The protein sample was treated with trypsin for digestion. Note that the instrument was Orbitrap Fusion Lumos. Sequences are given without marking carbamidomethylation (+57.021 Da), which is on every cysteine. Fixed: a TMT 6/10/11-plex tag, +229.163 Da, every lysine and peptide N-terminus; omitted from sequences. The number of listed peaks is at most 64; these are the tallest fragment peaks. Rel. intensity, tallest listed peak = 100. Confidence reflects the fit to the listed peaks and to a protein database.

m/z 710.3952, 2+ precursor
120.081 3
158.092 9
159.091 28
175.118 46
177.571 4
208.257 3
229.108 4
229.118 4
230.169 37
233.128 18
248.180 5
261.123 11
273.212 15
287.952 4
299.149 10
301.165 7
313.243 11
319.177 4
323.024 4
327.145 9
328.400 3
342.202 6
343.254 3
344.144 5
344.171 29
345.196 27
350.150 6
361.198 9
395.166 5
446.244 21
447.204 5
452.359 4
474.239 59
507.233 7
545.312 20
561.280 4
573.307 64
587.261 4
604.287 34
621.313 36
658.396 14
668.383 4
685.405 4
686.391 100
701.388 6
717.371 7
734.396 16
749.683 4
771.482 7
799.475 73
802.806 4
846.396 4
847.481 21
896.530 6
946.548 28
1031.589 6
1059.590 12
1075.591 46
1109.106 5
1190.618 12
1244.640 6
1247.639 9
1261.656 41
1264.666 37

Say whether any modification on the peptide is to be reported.
Modifications to report: none.

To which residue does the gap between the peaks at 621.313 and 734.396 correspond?
gap=113.083; residue=leucine or isoleucine (L/I); residue mass=113.084

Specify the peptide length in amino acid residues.
9 residues.

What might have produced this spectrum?
1. DEVILPYWR 0.99

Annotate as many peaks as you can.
{"175.12": "y(1) +R", "361.20": "y(2) +W", "621.31": "y(4) +PY", "734.40": "y(5) +L", "847.48": "y(6) +I", "946.55": "y(7) +V", "1075.59": "y(8) +E", "345.20": "b(1) +D", "474.24": "b(2) +E", "573.31": "b(3) +V", "686.39": "b(4) +I", "799.48": "b(5) +L", "896.53": "b(6) +P", "1059.59": "b(7) +Y", "158.09": "y(1)-NH3", "344.17": "y(2)-NH3", "507.23": "y(3)-NH3", "604.29": "y(4)-NH3", "717.37": "y(5)-NH3", "668.38": "b(4)-H2O", "446.24": "a(2)", "545.31": "a(3)", "658.40": "a(4)", "771.48": "a(5)", "1031.59": "a(7)", "701.39": "precursor-H2O++", "229.12": "internal EV", "233.13": "internal PY-CO", "261.12": "internal PY", "342.20": "internal EVI", "350.15": "internal YW", "447.20": "internal PYW", "159.09": "immonium W", "230.17": "whole tag"}

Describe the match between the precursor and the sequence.
Since the calculated m/z is 710.3953, the error works out to -0.2 ppm.